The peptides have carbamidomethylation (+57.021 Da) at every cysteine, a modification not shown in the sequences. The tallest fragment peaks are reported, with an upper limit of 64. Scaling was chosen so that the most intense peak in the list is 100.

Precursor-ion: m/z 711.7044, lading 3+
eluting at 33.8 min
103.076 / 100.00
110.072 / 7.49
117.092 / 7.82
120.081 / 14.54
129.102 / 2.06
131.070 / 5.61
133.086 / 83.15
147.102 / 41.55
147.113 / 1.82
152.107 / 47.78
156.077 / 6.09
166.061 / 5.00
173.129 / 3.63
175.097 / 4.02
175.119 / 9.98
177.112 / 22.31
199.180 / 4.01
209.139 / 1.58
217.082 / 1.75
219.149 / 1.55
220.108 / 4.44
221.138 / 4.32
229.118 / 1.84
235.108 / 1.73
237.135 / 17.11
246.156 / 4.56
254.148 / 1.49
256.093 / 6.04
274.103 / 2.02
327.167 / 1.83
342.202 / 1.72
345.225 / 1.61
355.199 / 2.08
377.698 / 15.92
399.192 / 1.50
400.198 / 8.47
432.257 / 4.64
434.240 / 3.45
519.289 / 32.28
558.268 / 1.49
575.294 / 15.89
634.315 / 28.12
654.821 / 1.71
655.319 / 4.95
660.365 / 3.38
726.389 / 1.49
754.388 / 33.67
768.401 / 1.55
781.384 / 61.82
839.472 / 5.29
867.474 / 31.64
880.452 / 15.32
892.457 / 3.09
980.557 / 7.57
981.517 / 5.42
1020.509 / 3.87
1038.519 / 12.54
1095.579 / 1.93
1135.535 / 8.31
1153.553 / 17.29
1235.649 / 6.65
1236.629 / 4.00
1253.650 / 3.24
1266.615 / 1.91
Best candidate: VHYTGK[+68.0262]LIDGTVFDSSVAR (prob. 99%)
PTMs: crotonylation on K6; Precursor error: +0.5 ppm; Share of listed intensity explained: 49%; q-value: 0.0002; Protein's organism: Escherichia coli; Measured neutral mass: 2132.091 Da; Stretches of unproven order: V1-H2, T4-G5, G10-T11
Fragment assignments:
y1 175.119
y2 246.156
y3 345.225
y4 432.257
y5 519.289
y6 634.315
y7 781.384
y8 880.452
y10 1038.519
y11 1153.553
b2 237.135
b3 400.198
b5 558.268
b6 754.388
b6 2+ 377.698
b7 867.474
b7 2+ 434.240
b8 980.557
b9 1095.579
b11 1253.650
y10-H2O 1020.509
y11-H2O 1135.535
b11-H2O 1235.649
b11-NH3 1236.629
a2 209.139
a6 726.389
internal ID 229.118
internal GK[+68.0262] 254.148
internal DGT-H2O 256.093
internal DGT 274.103
internal LID 342.202
internal TGK[+68.0262] 355.199
imm. H 110.072
imm. F 120.081

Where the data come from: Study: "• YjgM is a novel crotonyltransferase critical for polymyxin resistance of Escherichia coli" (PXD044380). Origin (species): Escherichia coli. Sample conditions: material: whole-cell protein; genotype: wild type; extract: crotonyl-lysine peptide enrichment. Cleavage enzyme: trypsin. Tandem mass spectra were obtained on Q Exactive by means of HCD fragmentation.